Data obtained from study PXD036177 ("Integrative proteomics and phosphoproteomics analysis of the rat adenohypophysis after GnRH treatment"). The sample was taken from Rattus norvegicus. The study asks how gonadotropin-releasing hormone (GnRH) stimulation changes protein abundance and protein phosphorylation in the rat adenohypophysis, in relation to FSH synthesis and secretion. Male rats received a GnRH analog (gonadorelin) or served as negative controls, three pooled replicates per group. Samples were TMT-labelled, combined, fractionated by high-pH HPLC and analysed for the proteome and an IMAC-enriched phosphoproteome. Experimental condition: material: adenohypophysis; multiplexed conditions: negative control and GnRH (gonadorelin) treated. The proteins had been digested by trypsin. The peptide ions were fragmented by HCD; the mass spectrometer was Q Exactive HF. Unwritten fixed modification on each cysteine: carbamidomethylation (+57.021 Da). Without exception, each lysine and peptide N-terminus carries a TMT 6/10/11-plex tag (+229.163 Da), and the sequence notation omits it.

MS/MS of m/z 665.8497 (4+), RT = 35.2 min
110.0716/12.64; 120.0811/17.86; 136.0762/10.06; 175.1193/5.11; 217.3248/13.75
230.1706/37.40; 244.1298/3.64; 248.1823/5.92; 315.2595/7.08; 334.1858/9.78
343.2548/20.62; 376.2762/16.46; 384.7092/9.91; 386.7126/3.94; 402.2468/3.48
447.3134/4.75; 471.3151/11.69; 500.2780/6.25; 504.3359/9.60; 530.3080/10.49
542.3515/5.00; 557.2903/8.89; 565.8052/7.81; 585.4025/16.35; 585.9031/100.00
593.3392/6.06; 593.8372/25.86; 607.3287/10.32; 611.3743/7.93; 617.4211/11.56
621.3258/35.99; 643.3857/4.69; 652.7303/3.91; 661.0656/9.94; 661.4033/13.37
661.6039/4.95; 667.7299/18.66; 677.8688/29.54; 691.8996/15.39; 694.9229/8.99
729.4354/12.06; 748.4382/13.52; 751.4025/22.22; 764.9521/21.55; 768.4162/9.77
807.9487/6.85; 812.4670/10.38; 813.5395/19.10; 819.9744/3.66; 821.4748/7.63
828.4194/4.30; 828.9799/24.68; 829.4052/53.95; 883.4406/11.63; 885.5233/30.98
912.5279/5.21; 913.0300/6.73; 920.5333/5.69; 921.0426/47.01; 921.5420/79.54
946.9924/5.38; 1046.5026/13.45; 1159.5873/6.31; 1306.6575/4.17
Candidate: RQEELNNQLFLYDTHQNLR (prob. 99%)
Formula: C113[13C]4H183N34[15N]O36; Theoretical neutral mass: 2659.3670 Da; Precursor error: +1.0 ppm; Bonds covered: 12 of 18; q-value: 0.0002; Protein match: 1-phosphatidylinositol 4,5-bisphosphate phosphodiesterase gamma-2 (Plcg2, P24135); Taxon: Rattus norvegicus; Observed mass: 2659.370 Da
Marked peaks:
imm. H 110.0716
imm. F 120.0811
imm. Y 136.0762
y1 175.1193
intact tag 230.1706
y5²⁺ 334.1858
y6²⁺ 384.7092
b4²⁺ 386.7126
y3 402.2468
b6²⁺ 500.2780
y4 530.3080
b8²⁺ 621.3258
b9²⁺ 677.8688
b10²⁺ 751.4025
y6 768.4162
b11²⁺ 807.9487
y7 883.4406
b13²⁺ 946.9924
y8 1046.5026
y9 1159.5873
y10 1306.6575